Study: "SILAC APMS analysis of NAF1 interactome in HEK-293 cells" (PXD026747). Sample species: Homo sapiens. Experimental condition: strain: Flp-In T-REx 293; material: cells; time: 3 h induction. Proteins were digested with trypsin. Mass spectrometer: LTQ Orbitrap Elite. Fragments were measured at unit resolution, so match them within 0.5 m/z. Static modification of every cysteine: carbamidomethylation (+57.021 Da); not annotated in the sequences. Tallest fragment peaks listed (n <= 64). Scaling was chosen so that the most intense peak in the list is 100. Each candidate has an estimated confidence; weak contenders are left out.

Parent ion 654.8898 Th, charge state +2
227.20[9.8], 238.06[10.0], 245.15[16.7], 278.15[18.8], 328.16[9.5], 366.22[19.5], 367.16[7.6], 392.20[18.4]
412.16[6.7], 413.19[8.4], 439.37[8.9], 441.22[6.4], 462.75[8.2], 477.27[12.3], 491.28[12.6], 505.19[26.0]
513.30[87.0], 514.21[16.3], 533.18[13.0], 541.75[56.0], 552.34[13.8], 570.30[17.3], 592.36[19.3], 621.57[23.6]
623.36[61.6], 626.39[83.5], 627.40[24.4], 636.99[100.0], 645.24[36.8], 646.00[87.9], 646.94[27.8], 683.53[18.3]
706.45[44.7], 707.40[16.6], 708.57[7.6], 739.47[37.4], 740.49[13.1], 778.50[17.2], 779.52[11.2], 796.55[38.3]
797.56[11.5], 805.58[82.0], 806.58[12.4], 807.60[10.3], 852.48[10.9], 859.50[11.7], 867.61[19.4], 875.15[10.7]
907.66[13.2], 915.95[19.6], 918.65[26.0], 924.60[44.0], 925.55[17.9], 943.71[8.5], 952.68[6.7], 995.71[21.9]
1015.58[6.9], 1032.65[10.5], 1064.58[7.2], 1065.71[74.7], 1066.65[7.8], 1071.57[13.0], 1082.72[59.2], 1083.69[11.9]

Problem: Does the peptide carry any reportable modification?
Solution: Yes, it has a heavy SILAC label on R12.

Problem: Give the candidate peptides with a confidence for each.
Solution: LLSAGQLLFQGR[Label:13C(6)], 0.99

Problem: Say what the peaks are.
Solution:
646.00  prec-H2O++
513.30  y4+
626.39  y5+
1082.72  y10+
541.75  y10++
924.60  y8+
796.55  b8+
739.47  y6+
627.40  y5+ iso1
995.71  y9+
366.22  y3+
867.61  y7+
683.53  b7+
925.55  y8+ iso1
570.30  b6+
778.50  b8-H2O+
514.21  y4+ iso1
552.34  b6-H2O+
740.49  y6+ iso1
1071.57  b10+
1083.69  y10+ iso1
797.56  b8+ iso1
227.20  b2+
943.71  b9+
1064.58  y10-H2O+

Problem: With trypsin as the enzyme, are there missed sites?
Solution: It has none.

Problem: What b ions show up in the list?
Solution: b2, b6, b7, b8, b9 and b10.